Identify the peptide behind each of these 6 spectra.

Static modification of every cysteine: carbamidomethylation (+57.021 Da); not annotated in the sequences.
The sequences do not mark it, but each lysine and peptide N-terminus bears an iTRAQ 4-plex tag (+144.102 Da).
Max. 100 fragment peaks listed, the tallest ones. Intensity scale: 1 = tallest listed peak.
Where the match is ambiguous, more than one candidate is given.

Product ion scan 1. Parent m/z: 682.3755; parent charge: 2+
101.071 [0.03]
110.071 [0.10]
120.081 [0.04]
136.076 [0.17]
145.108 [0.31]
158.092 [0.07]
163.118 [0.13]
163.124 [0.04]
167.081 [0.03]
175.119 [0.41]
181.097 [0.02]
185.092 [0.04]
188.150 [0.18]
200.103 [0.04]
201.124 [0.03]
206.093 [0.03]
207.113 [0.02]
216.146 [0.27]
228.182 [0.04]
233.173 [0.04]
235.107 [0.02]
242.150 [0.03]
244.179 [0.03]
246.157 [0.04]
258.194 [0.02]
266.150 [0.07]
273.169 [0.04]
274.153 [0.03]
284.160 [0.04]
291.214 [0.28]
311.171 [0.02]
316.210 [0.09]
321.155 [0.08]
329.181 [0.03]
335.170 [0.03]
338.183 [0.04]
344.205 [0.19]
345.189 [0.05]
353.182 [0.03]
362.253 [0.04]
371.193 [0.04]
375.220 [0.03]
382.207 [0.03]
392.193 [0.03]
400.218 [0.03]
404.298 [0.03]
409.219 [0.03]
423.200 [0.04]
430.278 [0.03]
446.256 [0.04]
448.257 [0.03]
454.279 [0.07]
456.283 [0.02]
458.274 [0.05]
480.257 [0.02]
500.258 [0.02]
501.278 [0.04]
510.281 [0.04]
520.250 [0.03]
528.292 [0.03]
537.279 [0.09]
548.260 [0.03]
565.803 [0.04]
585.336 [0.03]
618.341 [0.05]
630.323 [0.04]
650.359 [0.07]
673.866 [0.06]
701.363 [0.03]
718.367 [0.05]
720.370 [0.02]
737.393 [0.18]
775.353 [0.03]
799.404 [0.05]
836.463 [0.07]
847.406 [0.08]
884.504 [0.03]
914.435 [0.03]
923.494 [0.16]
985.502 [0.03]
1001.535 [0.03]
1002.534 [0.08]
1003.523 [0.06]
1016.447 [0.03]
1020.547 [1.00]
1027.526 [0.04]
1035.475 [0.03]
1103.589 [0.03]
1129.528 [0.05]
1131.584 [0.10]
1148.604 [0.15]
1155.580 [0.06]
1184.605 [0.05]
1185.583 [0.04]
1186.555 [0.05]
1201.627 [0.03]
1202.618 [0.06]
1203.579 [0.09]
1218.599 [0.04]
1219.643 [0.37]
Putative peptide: AQPSVSLGAAYR (confidence 99%)
Calculated monoisotopic mass: 1362.7377 Da; Bonds covered: 11 of 11; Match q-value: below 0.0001; Observed mass: 1362.736 Da
Peak annotations: 1020.55 y10+ | 175.12 y1+ | 145.11 intact tag | 216.15 b1+ | 344.21 b2+ | 188.15 a1+ | 737.39 y7+ | 136.08 Imm-Y | 923.49 y9+ | 1148.60 y11+ | 1131.58 y11-NH3+ | 316.21 a2+ | 537.28 y5+ | 1002.53 y10-H2O+ | 321.16 y2-NH3+ | 650.36 y6+ | 266.15 internal-PSV-H2O | 158.09 y1-NH3+ | 836.46 y8+ | 1003.52 y10-NH3+ | 673.87 prec-NH3++ | 371.19 internal-PSVS | 185.09 internal-PS | 338.18 y2+ | 565.80 y11-H2O++ | 284.16 internal-PSV | 200.10 internal-GAA | 510.28 b4-H2O+ | 528.29 b4+ | 101.07 Imm-Q | 409.22 y3+ | 201.12 internal-SL | 392.19 y3-NH3+ | 167.08 internal-PS-H2O | 520.25 y5-NH3+ | 884.50 b8+ | 242.15 internal-LGA | 329.18 internal-SLGA | 720.37 y7-NH3+ | 235.11 internal-AY | 480.26 y4+ | 207.11 internal-AY-CO

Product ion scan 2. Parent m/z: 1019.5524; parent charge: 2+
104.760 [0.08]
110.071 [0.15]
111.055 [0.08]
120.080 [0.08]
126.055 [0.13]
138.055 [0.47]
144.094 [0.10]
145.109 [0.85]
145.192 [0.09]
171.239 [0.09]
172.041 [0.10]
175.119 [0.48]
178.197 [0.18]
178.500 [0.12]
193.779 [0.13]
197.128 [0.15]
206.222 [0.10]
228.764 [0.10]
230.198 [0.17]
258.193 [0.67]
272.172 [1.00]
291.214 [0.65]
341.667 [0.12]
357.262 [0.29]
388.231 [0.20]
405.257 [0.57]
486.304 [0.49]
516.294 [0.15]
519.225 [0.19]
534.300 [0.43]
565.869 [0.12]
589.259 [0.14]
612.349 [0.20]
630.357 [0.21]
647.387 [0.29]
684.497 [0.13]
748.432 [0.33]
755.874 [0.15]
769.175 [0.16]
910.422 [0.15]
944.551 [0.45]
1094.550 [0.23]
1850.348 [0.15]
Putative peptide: LVESGFTTDPVTIENK (confidence 99%)
Calculated monoisotopic mass: 2037.0874 Da; Bonds covered: 10 of 15; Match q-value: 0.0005; Observed mass: 2037.090 Da
Peak annotations: 145.11 intact tag | 258.19 b1+ | 291.21 y1+ | 405.26 y2+ | 486.30 b3+ | 944.55 y7+ | 534.30 y3+ | 748.43 y5+ | 647.39 y4+ | 357.26 b2+ | 1094.55 b9+ | 630.36 b5+ | 612.35 b5-H2O+ | 388.23 y2-NH3+ | 230.20 a1+ | 516.29 y3-H2O+ | 197.13 internal-PV | 120.08 Imm-F

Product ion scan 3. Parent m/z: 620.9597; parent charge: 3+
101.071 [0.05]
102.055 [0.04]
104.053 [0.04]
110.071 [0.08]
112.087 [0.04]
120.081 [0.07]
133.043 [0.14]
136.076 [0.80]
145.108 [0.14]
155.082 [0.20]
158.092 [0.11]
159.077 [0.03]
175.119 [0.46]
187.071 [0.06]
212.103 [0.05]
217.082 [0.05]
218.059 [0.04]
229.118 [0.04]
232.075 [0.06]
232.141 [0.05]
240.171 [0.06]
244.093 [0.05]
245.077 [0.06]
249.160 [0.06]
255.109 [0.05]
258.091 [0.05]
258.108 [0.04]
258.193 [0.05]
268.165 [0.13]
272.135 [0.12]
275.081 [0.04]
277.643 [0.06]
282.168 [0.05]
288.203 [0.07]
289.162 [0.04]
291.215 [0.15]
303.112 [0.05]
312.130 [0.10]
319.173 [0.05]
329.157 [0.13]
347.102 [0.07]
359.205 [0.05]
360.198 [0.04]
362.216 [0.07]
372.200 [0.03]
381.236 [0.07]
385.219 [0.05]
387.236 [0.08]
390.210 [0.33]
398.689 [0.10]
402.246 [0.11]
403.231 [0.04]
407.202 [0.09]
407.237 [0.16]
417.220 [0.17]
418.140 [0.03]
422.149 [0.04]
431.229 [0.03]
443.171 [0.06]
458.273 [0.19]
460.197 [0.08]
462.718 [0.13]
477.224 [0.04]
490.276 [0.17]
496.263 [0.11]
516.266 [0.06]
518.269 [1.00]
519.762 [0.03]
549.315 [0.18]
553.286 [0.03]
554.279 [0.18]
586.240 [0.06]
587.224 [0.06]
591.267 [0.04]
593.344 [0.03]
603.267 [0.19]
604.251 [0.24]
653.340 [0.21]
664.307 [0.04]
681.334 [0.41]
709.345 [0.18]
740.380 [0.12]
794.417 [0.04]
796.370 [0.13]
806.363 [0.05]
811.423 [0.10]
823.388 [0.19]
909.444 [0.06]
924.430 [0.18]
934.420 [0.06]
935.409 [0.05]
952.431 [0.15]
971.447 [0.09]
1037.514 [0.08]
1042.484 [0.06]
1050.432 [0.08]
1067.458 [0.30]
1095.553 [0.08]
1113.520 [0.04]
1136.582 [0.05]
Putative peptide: SSAQYIDENCFNLR (confidence 99%)
Calculated monoisotopic mass: 1859.8594 Da; Bonds covered: 13 of 13; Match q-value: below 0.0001; Observed mass: 1859.857 Da
Peak annotations: 518.27 b4+ | 136.08 Imm-Y | 175.12 y1+ | 681.33 b5+ | 390.21 b3+ | 1067.46 y8+ | 653.34 a5+ | 823.39 y6+ | 549.32 y4+ | 709.35 y5+ | 490.28 a4+ | 952.43 y7+ | 133.04 Imm-C(cam) | 145.11 intact tag | 402.25 y3+ | 158.09 y1-NH3+ | 1050.43 y8-NH3+ | 288.20 y2+ | 120.08 Imm-F | 362.22 a3+ | 934.42 y7-H2O+ | 245.08 internal-DE | 909.44 b7+ | 385.22 y3-NH3+ | 319.17 b2+ | 935.41 y7-NH3+ | 806.36 y6-NH3+ | 217.08 internal-DE-CO | 232.14 b1+ | 101.07 Imm-Q | 244.09 internal-EN | 102.06 Imm-E | 664.31 b5-NH3+ | 422.15 internal-NCF | 229.12 internal-ID | 275.08 internal-NC | 112.09 Imm-R-NH3 | 794.42 b6+ | 159.08 internal-SA | 372.20 b3-H2O+

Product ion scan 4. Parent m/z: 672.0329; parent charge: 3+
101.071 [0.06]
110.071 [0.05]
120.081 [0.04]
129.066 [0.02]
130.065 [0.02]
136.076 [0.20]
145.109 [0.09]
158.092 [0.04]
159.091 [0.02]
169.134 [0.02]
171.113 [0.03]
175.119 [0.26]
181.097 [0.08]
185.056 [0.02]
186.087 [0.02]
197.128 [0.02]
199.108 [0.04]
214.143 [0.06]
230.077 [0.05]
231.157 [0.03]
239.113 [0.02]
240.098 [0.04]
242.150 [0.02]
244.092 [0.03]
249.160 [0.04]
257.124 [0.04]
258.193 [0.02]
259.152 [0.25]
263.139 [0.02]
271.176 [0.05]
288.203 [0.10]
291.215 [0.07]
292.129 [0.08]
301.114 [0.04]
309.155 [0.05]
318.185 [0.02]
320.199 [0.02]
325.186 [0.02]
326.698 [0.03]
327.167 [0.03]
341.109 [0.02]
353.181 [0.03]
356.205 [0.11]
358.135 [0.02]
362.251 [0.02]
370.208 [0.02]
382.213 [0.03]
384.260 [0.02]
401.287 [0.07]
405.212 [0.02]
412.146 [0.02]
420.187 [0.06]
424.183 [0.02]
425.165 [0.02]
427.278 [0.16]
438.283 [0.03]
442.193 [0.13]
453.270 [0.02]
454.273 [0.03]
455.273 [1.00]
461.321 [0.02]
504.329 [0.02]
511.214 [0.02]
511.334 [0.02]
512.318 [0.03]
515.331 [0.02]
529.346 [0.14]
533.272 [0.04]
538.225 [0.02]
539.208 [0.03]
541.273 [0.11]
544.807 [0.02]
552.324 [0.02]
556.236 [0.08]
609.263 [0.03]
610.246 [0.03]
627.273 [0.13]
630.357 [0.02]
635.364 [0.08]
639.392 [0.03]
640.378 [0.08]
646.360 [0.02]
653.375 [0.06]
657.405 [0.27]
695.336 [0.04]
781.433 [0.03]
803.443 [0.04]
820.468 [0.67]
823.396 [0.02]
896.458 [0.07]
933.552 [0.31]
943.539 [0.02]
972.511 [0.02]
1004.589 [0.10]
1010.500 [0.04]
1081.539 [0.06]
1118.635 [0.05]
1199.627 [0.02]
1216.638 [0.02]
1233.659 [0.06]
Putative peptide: NPVPTQDNALYQQLLR (confidence 99%)
Calculated monoisotopic mass: 2013.0765 Da; Bonds covered: 15 of 15; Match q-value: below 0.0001; Observed mass: 2013.077 Da
Peak annotations: 455.27 b3+ | 820.47 y6+ | 933.55 y7+ | 657.41 y5+ | 175.12 y1+ | 259.15 b1+ | 136.08 Imm-Y | 427.28 a3+ | 529.35 y4+ | 442.19 internal-PTQD | 627.27 internal-PTQDNA | 356.21 b2+ | 1004.59 y8+ | 288.20 y2+ | 145.11 intact tag | 556.24 internal-PTQDN | 635.36 b5-H2O+ | 292.13 internal-YQ | 181.10 internal-PT-H2O | 640.38 y5-NH3+ | 896.46 b7+ | 401.29 y3+ | 653.38 b5+ | 420.19 internal-YQQ | 1081.54 b9+ | 101.07 Imm-Q | 1233.66 y10+ | 230.08 internal-DN | 1118.64 y9+ | 271.18 y2-NH3+ | 309.16 internal-PTQ-H2O | 803.44 y6-NH3+ | 158.09 y1-NH3+ | 257.12 internal-QQ | 301.11 internal-DNA | 199.11 internal-PT | 533.27 internal-LYQQ | 1010.50 b8+ | 781.43 b6+ | 512.32 y4-NH3+ | 327.17 internal-PTQ | 244.09 internal-QD | 171.11 internal-PT-CO | 231.16 a1+ | 242.15 internal-QL | 384.26 y3-NH3+ | 186.09 internal-NA | 197.13 internal-PV | 405.21 internal-LYQ | 169.13 internal-PV-CO | 552.32 b4+ | 370.21 internal-QQL | 511.33 y4-H2O+ | 358.14 internal-QDN | 1216.64 y10-NH3+

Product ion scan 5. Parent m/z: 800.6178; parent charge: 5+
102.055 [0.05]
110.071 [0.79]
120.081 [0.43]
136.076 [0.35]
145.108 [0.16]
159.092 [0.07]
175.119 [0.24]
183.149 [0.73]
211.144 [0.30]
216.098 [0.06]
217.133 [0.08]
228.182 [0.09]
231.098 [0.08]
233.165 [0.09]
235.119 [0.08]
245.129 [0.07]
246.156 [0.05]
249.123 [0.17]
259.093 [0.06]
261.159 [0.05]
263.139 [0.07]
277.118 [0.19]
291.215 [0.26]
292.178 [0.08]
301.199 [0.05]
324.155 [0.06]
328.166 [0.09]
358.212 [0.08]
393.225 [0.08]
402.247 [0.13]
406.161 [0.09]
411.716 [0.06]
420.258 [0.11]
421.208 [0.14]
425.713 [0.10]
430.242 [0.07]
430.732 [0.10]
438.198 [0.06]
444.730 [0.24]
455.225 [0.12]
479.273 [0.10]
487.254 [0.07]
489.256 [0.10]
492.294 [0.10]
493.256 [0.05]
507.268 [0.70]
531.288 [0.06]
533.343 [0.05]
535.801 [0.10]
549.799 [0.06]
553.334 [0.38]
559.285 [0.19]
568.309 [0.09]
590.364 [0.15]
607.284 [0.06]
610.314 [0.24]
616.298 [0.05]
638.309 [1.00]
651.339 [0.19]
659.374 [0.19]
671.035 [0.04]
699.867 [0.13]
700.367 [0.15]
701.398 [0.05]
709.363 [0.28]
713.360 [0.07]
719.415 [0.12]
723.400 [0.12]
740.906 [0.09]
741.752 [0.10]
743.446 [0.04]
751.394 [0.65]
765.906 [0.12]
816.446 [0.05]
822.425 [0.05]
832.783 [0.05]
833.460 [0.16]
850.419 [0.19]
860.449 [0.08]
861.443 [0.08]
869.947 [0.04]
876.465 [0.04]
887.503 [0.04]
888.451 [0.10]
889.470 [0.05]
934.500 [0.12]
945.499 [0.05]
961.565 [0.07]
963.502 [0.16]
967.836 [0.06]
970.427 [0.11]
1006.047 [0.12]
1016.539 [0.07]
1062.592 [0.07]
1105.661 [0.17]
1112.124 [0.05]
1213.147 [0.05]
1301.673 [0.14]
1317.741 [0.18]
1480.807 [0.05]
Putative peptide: FSQMLHPIFEEASDVIKEEYPDKNQVVFAR (confidence 99%)
Calculated monoisotopic mass: 3998.0613 Da; Bonds covered: 22 of 29; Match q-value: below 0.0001; Observed mass: 3998.053 Da
Peak annotations: 638.31 b4+ | 110.07 Imm-H | 183.15 internal-PI-CO | 507.27 b3+ | 751.39 b5+ | 120.08 Imm-F | 553.33 y8++ | 136.08 Imm-Y | 211.14 internal-PI | 175.12 y1+ | 610.31 a4+ | 444.73 b6++ | 277.12 internal-FE | 659.37 y10++ | 1317.74 y10+ | 249.12 internal-FE-CO | 1105.66 y8+ | 833.46 y7+ | 145.11 intact tag | 402.25 internal-KE | 719.42 y6+ | 1006.05 y14++ | 723.40 a5+ | 741.75 y16+++ | 479.27 a3+ | 888.45 b6+ | 489.26 b3-H2O+ | 492.29 y4+ | 233.17 internal-IF-CO | 740.91 y11++ | 406.16 internal-FEE | 861.44 y13-NH3++ | 358.21 internal-PIF | 393.23 y3+ | 235.12 internal-HP | 231.10 internal-EE-CO | 292.18 b1+ | 487.25 internal-PIFE | 1062.59 y15++ | 531.29 internal-KEE | 259.09 internal-EE | 967.84 y22+++ | 549.80 b8++ | 216.10 internal-SQ | 1480.81 y11+ | 1112.12 y16++ | 261.16 internal-IF | 246.16 y2+ | 1213.15 y18++ | 493.26 b7++ | 832.78 y19+++ | 102.06 Imm-E | 616.30 internal-PIFEE | 869.95 y13++ | 671.04 y14+++

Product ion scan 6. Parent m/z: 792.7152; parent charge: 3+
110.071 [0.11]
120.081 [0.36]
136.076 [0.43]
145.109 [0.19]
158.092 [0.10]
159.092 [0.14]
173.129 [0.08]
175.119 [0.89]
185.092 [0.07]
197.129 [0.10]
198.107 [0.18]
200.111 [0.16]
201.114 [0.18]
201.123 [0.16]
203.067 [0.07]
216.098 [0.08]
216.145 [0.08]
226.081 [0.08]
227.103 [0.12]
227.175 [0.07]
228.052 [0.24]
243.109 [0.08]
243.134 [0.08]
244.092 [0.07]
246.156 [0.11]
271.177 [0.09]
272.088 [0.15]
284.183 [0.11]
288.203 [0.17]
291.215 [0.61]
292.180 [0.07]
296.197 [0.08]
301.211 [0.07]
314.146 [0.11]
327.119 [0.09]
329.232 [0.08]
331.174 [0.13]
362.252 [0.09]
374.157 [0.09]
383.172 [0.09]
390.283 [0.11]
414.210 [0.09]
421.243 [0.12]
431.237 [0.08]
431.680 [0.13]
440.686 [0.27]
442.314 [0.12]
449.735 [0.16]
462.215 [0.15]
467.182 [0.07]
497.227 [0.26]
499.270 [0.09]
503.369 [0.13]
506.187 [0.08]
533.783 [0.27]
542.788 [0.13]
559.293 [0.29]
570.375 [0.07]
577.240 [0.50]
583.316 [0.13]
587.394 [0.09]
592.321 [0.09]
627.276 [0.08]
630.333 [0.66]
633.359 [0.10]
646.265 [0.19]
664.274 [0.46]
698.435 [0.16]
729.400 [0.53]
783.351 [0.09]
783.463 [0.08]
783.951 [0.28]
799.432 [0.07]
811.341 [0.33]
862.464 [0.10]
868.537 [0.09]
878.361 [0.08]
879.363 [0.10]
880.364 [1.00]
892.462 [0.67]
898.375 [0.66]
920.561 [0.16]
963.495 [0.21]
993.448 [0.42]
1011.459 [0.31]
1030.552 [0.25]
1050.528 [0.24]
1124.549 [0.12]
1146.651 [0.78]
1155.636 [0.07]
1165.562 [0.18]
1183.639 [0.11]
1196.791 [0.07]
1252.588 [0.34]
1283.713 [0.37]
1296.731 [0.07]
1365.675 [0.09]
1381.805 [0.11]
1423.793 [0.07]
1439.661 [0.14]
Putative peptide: GEMDSFSLISDSAYVAQNAAR (confidence 99%)
Calculated monoisotopic mass: 2375.1185 Da; Bonds covered: 18 of 20; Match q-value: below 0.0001; Observed mass: 2375.124 Da
Peak annotations: 880.36 b7-H2O+ | 175.12 y1+ | 892.46 y8+ | 630.33 y6+ | 898.38 b7+ | 729.40 y7+ | 577.24 b4+ | 664.27 b5+ | 136.08 Imm-Y | 993.45 b8-H2O+ | 120.08 Imm-F | 1252.59 y12+ | 811.34 b6+ | 1011.46 b8+ | 559.29 y5+ | 1050.53 y10+ | 963.50 y9+ | 145.11 intact tag | 646.27 b5-H2O+ | 1165.56 y11+ | 201.12 internal-SL | 462.22 b3+ | 331.17 b2+ | 1124.55 b9+ | 246.16 y2+ | 314.15 internal-AQN | 158.09 y1-NH3+ | 414.21 y4-NH3+ | 1365.68 y13+ | 783.35 a6+ | 243.11 internal-QN | 431.24 y4+ | 173.13 internal-SL-CO | 227.18 internal-LI | 203.07 internal-DS

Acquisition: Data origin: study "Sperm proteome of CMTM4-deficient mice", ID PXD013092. Organism(s): Mus musculus. Experimental condition: material: sperm; itraq mix: Cmtm4 knockout and wild type. Proteins were subjected to digestion with trypsin. The instrument in this experiment was Q Exactive.